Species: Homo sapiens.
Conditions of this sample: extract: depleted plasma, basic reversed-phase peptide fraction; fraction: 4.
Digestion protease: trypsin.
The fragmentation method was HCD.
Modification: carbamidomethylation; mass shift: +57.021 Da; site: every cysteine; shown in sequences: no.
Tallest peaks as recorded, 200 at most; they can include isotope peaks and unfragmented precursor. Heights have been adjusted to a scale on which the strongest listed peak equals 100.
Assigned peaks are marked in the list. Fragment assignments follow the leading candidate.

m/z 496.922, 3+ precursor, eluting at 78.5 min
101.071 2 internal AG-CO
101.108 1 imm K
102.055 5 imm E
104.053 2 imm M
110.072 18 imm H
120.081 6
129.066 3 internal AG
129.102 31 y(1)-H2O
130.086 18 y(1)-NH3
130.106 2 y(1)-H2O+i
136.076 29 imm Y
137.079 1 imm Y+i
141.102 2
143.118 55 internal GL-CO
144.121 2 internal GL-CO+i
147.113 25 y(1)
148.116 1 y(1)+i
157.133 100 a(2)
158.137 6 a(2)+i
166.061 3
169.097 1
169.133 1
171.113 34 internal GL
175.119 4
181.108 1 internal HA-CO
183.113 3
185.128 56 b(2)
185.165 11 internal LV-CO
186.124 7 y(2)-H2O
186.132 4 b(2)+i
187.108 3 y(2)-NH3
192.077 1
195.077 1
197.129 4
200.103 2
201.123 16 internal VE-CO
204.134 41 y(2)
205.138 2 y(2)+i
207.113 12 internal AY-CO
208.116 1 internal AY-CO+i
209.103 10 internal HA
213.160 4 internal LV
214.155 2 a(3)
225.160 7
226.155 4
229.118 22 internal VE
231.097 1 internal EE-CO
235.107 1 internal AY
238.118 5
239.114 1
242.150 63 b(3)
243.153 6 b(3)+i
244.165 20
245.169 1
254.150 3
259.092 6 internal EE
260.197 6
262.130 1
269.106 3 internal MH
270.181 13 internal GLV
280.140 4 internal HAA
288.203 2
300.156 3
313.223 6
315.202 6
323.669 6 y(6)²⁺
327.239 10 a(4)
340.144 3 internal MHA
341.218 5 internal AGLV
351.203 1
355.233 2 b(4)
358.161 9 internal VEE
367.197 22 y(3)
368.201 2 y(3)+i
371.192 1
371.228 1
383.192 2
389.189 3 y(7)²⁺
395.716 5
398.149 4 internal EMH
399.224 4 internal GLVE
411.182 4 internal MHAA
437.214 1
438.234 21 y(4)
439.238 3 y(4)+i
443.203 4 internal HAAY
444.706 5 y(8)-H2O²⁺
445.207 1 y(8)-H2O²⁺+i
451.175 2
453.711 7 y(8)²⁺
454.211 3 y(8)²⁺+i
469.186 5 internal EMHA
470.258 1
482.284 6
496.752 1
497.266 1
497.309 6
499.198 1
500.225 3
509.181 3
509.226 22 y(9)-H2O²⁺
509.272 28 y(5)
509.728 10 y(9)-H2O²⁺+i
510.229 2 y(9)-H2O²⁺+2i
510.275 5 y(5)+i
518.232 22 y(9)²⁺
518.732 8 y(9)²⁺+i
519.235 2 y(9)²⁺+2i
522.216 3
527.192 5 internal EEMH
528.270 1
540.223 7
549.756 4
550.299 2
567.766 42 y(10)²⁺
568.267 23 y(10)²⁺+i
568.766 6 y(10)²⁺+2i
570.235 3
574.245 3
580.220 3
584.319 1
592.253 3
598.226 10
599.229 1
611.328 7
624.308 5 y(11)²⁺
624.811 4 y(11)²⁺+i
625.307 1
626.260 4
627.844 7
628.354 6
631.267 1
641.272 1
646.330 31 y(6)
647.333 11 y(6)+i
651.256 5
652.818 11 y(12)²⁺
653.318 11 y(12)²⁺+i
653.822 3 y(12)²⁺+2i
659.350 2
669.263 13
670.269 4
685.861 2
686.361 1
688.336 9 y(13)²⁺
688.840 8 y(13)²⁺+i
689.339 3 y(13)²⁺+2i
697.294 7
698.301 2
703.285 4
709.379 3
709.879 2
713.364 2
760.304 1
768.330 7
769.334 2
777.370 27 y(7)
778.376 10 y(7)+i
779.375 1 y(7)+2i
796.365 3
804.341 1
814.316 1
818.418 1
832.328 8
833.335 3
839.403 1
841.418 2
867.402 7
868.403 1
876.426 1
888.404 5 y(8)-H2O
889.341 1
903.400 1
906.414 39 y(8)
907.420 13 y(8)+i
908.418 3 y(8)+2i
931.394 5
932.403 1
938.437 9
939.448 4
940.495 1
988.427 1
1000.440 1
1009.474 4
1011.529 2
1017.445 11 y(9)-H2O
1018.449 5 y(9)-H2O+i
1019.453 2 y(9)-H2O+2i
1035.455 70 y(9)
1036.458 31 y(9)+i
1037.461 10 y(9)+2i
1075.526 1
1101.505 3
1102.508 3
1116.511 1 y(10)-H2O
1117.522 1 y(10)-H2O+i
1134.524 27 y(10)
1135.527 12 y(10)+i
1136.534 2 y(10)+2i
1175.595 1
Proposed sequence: LAGLVEEMHAAYGK (confident, 99%)
PTMs: none
Theoretical neutral mass: 1487.7442 Da
Matched intensity: 80%
Cleavages seen: 13 of 13
Protein's organism: Homo sapiens
Measured neutral mass: 1487.744 Da
Residues the ladder does not order: none